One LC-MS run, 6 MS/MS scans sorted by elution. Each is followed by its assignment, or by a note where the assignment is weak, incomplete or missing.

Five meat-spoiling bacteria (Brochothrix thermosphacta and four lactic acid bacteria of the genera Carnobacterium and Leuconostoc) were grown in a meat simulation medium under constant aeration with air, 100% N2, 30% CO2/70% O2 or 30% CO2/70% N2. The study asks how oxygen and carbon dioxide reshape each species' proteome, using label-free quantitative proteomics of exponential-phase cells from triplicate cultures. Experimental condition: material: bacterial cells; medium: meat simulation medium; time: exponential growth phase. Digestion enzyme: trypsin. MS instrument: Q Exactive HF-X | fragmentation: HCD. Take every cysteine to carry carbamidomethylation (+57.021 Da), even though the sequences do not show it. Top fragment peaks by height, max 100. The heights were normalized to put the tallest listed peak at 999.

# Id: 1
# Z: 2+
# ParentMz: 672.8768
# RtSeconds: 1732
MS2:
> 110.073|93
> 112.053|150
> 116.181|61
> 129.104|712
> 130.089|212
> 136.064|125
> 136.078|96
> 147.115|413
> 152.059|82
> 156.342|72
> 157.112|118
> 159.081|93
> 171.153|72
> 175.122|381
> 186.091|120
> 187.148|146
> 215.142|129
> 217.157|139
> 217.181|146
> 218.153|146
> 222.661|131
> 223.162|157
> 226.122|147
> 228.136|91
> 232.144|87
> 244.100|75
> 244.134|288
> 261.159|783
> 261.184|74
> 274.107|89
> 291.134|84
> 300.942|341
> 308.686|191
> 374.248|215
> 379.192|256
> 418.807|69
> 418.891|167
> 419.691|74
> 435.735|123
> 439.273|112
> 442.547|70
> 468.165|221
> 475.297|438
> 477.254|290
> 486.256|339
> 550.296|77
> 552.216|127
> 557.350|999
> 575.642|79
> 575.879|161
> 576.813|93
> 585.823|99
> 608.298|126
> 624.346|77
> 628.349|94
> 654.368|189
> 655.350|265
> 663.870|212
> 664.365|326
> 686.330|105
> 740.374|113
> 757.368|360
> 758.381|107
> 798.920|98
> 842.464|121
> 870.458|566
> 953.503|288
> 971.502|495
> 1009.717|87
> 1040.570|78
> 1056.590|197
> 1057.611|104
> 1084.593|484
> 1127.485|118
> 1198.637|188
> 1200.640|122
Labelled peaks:
y1	147.115
y2	261.159
y3	374.248
y4	475.297
b6	686.330
b7	757.368
b7^2+	379.192
b8	870.458
b8^2+	435.735
b9	971.502
b9^2+	486.256
b10	1084.593
b11	1198.637
y1-18	129.104
y1-17	130.089
y2-17	244.134
b9-18^2+	477.254
a8	842.464
a10	1056.590
prec-18^2+	663.870
prec-17^2+	664.365
int(SGE)	274.107
Candidate: RQSGEQAITINK (confidence 99%)
Formula: C55H97N19O20
Mass error: +17.3 ppm
Bonds covered: 6 of 11
Species: Brochothrix thermosphacta

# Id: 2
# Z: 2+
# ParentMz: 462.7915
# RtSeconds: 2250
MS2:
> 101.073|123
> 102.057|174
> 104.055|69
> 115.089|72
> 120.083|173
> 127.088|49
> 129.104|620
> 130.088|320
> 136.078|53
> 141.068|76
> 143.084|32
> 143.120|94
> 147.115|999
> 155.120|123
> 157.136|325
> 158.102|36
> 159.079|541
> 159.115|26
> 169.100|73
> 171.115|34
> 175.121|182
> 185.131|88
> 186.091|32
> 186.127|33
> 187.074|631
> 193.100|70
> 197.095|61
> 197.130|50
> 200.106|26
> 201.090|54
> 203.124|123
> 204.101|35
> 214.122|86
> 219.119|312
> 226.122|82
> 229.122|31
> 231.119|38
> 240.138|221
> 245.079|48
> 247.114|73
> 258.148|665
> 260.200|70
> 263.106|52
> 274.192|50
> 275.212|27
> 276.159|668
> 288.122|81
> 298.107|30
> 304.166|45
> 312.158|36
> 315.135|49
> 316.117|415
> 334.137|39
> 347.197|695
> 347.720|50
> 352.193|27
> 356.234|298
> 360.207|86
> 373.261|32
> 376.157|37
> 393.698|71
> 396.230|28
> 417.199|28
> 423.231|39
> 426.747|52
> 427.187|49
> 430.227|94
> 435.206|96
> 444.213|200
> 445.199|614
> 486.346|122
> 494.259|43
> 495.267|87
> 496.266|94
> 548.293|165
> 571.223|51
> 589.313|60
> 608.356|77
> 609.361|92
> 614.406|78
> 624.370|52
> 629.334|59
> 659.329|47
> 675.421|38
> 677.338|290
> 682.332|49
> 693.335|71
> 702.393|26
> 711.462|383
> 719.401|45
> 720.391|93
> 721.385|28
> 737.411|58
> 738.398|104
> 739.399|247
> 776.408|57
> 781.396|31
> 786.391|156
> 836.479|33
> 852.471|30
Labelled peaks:
y1	175.121
y2	274.192
y3	373.261
y4	486.346
y5	614.406
y6	711.462
y6^2+	356.234
b2	214.122
y6-17^2+	347.720
b2-17	197.095
a2	186.127
Imm-Q	101.073
Candidate: VNPQLVVR (confidence 90%)
Formula: C41H73N13O11
Mass error: +14.3 ppm
Bonds covered: 6 of 7

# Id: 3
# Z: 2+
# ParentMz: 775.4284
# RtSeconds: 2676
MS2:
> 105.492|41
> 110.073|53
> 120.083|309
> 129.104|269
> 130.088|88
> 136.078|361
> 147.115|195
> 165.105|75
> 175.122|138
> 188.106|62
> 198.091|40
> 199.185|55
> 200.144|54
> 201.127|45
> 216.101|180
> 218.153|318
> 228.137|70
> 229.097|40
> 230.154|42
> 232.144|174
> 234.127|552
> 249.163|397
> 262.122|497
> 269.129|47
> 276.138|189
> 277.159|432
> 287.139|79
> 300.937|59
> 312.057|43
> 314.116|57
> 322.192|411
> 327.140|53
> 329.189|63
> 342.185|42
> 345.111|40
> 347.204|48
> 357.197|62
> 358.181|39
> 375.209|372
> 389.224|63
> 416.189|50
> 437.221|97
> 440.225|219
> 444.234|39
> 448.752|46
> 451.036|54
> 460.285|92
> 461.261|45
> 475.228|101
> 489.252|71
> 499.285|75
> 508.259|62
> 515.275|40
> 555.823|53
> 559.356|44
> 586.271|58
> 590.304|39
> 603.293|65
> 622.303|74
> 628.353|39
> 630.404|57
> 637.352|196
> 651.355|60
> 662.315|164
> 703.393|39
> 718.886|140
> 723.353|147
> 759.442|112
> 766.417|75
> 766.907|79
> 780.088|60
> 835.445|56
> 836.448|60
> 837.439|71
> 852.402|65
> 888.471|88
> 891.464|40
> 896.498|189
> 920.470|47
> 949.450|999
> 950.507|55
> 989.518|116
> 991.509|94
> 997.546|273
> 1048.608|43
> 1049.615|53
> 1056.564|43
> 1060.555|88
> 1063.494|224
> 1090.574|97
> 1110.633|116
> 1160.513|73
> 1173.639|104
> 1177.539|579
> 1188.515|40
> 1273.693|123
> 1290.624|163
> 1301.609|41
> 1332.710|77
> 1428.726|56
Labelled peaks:
y1	147.115
y2	218.153
y4	460.285
y5	559.356
y7	759.442
y8	896.498
y8^2+	448.752
y9	997.546
y10	1110.633
y10^2+	555.823
y11	1273.693
y11^2+	637.352
y12^2+	718.886
b2	277.159
b3	440.225
b7	920.470
b8	991.509
b9	1090.574
b11	1332.710
y1-18	129.104
y1-17	130.088
y2-18	200.144
y2-17	201.127
y3-18	329.189
y11-18^2+	628.353
a2	249.163
prec-18^2+	766.417
Imm-H	110.073
Imm-Y	136.078
Candidate: IYYLTHEAVLEAK (confidence 99%)
Formula: C73H112N16O21
Mass error: +15.1 ppm
Bonds covered: 11 of 12
Species: Brochothrix thermosphacta
Looks chimeric with: NFINNPETNADFR/2 at m/z 776.37, with y1 175.122, b2 262.122, y2 322.192, b3 375.209, y3 437.221, b4 489.252, y4 508.259, y5 622.303, y6 723.353, y7 852.402, y8 949.450, y9 1063.494, y10 1177.539, y11 1290.624

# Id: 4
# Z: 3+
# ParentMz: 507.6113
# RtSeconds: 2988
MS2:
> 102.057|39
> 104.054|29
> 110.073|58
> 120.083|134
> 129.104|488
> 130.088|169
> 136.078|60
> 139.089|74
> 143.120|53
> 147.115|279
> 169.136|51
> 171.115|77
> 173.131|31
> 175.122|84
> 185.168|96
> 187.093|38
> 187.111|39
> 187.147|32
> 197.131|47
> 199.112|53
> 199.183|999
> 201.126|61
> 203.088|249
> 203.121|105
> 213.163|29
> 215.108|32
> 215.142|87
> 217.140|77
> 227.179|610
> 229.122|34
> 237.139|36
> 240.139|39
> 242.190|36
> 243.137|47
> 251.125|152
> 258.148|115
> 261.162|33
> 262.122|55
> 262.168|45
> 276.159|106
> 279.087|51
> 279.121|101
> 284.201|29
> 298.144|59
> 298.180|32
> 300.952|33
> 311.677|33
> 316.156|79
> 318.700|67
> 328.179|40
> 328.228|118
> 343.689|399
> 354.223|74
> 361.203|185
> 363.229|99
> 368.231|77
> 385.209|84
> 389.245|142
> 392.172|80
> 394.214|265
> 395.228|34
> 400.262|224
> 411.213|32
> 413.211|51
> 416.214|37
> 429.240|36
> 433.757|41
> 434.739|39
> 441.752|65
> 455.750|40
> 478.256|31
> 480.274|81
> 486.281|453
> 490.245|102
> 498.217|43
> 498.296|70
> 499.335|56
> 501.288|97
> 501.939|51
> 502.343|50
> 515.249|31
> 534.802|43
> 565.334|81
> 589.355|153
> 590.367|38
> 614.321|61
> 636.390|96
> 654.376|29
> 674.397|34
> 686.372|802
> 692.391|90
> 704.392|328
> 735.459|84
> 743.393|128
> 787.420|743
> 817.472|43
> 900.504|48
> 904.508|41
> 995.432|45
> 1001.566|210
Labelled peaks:
y1	147.115
y2	276.159
y3	389.245
y6	704.392
y7	817.472
y8	904.508
y9	1001.566
y9^2+	501.288
y10^2+	565.334
b2	279.087
b3	392.172
y1-18	129.104
y1-17	130.088
y2-18	258.148
y6-18^2+	343.689
prec-64^3+	486.281
prec-17^3+	501.939
int(SID-18)	298.144
int(PSI)	298.180
int(SID)	316.156
int(PSID)	413.211
int(IDSL)	429.240
Imm-E	102.057
Imm-M	104.054
Candidate: MM(+15.99)IKPSIDSLLEK (confidence 55%) or M(+15.99)MIKPSIDSLLEK (confidence 35%)
Species: Brochothrix thermosphacta

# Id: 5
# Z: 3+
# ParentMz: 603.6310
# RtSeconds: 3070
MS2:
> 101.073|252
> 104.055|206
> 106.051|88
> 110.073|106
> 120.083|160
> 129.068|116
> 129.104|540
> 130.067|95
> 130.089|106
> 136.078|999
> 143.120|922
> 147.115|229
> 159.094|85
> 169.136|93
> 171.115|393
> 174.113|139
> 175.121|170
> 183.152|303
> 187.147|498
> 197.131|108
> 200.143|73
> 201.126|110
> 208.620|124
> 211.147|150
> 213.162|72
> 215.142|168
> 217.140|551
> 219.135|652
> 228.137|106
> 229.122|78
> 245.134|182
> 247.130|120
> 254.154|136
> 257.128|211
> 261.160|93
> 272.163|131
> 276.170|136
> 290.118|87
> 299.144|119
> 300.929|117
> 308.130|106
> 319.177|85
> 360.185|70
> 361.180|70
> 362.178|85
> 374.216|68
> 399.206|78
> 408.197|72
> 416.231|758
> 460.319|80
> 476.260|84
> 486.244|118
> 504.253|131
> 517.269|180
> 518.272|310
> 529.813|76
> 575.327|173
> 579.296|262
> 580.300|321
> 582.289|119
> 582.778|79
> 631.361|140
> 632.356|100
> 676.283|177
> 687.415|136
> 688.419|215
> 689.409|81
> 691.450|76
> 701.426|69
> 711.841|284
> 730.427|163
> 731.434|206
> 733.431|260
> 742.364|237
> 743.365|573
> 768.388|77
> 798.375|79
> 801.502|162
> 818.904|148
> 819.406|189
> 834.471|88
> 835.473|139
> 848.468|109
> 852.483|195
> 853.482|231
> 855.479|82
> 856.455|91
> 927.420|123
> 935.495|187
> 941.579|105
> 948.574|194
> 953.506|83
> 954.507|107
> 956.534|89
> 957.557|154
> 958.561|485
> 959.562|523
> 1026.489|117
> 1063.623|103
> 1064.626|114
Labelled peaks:
y1	147.115
y4	460.319
y6	733.431
y7	848.468
y8	935.495
b5	676.283
y1-18	129.104
y1-17	130.089
Imm-M	104.055
Imm-W	159.094
Candidate: MKDWDPTSDSWTLVK (confidence 90%)
Formula: C81H121N19O26S
Mass error: +14.4 ppm
Bonds covered: 6 of 14
Species: Brochothrix thermosphacta

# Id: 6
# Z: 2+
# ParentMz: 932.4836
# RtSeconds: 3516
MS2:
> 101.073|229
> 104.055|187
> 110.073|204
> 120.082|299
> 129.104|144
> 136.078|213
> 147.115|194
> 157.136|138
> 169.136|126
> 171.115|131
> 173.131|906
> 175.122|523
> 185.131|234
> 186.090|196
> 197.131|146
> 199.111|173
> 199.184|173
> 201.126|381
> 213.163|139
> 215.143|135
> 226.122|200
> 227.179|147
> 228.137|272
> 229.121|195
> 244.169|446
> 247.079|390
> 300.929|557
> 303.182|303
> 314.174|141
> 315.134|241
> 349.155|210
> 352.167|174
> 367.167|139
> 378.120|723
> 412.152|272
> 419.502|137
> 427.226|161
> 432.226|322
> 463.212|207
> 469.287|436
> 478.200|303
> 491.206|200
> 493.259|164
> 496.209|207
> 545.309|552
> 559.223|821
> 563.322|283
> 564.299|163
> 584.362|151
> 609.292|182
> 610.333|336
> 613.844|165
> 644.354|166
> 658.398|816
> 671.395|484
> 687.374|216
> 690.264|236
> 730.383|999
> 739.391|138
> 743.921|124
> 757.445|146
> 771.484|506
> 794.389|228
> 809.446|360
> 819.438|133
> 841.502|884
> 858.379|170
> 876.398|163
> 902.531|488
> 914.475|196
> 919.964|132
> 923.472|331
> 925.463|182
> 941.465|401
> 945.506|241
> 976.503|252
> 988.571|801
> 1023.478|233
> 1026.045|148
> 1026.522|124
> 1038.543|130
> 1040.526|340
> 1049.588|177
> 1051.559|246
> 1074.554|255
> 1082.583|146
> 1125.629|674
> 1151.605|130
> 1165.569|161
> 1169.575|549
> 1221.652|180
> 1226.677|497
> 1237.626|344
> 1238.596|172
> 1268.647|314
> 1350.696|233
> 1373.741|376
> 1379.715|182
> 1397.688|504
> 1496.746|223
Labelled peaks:
y1	175.122
y6	584.362
y7	671.395
y9	841.502
y10	988.571
y11	1125.629
y11^2+	563.322
y12	1226.677
y12^2+	613.844
y13	1373.741
y13^2+	687.374
y14^2+	743.921
y15^2+	809.446
b2	247.079
b3	378.120
b4	491.206
b7	876.398
b7-18	858.379
a4	463.212
prec-18^2+	923.472
int(GPA)	226.122
Imm-M	104.055
Imm-H	110.073
Imm-F	120.082
Candidate: MDMIFTHFGISGPAALR (confidence 99%)
Formula: C84H130N22O22S2
Mass error: +19.0 ppm
Bonds covered: 10 of 16
Looks chimeric with: GNPTVEVEVFTEAGGFGR/2 at m/z 933.47, with y5 493.259, y6 564.299, y8 794.389, y9 941.465, y10 1040.526, y11 1169.575, y12 1268.647, y13 1397.688